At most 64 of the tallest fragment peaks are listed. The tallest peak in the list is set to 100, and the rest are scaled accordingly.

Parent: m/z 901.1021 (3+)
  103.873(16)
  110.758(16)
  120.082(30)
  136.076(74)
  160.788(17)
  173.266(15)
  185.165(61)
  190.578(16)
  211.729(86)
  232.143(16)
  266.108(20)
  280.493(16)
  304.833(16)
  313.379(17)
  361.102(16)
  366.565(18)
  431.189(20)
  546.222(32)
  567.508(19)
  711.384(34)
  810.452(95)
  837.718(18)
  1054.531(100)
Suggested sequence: FIAHELVPFADDEYPTYQIGYGR
Certainty: possible, 60%
Identified fragments:
120.08 F immonium
136.08 Y immonium
232.14 y2
431.19 int PFAD
546.22 int PFADD
711.38 b6
810.45 b7
1054.53 y9

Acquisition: The sample analysed here came from Bacillus subtilis subsp. subtilis str. 168. Cleavage enzyme: trypsin. MS used: Q Exactive.